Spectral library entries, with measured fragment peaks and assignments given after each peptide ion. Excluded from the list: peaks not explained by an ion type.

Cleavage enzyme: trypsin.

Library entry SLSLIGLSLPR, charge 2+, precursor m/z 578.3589
- x=143.1176 | intensity=22 | label=int(IG-28)
- x=157.1086 | intensity=19 | label=y1-18
- x=158.0928 | intensity=16 | label=y1-17
- x=171.1131 | intensity=26 | label=int(IG)
- x=173.1285 | intensity=851 | label=a2
- x=175.1191 | intensity=117 | label=y1
- x=183.1129 | intensity=23 | label=b2-18
- x=199.1810 | intensity=55 | label=int(LI-28)
- x=201.1234 | intensity=456 | label=b2
- x=227.1749 | intensity=12 | label=int(LI)
- x=240.1338 | intensity=26 | label=int(GLS-18)
- x=255.1453 | intensity=226 | label=y2-17
- x=258.1450 | intensity=41 | label=int(GLS)
- x=270.1445 | intensity=489 | label=b3-18
- x=272.1714 | intensity=143 | label=y2
- x=284.1973 | intensity=18 | label=int(LIG)
- x=288.1551 | intensity=266 | label=b3
- x=296.1962 | intensity=47 | label=int(LSL-18)
- x=314.2081 | intensity=30 | label=int(LSL)
- x=368.2280 | intensity=23 | label=y3-17
- x=371.2283 | intensity=30 | label=int(SLIG)
- x=373.2437 | intensity=31 | label=a4
- x=383.2289 | intensity=186 | label=b4-18
- x=385.2558 | intensity=64 | label=y3
- x=401.2393 | intensity=50 | label=b4
- x=455.2649 | intensity=12 | label=y4-17
- x=469.2954 | intensity=14 | label=y9-18^2
- x=472.2878 | intensity=179 | label=y4
- x=496.3112 | intensity=12 | label=b5-18
- x=526.3280 | intensity=12 | label=y10-17^2
- x=553.3347 | intensity=24 | label=b6-18
- x=585.3710 | intensity=119 | label=y5
- x=625.3717 | intensity=18 | label=y6-17
- x=642.3928 | intensity=999 | label=y6
- x=755.4771 | intensity=480 | label=y7
- x=868.5632 | intensity=102 | label=y8
- x=937.5834 | intensity=18 | label=y9-18
- x=955.5933 | intensity=385 | label=y9
Probability correct: 99%

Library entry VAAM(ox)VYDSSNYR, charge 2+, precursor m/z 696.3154
- x=136.0755 | intensity=224 | label=Imm-Y
- x=143.1181 | intensity=207 | label=a2
- x=171.1128 | intensity=532 | label=b2
- x=175.1188 | intensity=228 | label=y1
- x=219.0801 | intensity=412 | label=int(AM(ox))
- x=219.1160 | intensity=234 | label=int(M(ox)V-28)
- x=242.1494 | intensity=445 | label=b3
- x=247.1091 | intensity=58 | label=int(M(ox)V)
- x=290.1170 | intensity=147 | label=int(AAM(ox))
- x=318.1481 | intensity=129 | label=int(AM(ox)V)
- x=338.1838 | intensity=66 | label=y2
- x=389.1867 | intensity=308 | label=b4
- x=539.2587 | intensity=91 | label=y4
- x=626.2880 | intensity=638 | label=y5
- x=664.3209 | intensity=64 | label=precursor-64^2
- x=741.3201 | intensity=370 | label=y6
- x=904.3781 | intensity=999 | label=y7
- x=1003.4473 | intensity=615 | label=y8
- x=1086.4906 | intensity=155 | label=y9-64
- x=1150.4954 | intensity=77 | label=y9
- x=1157.5212 | intensity=100 | label=y10-64
- x=1221.5248 | intensity=65 | label=y10
Probability correct: 99%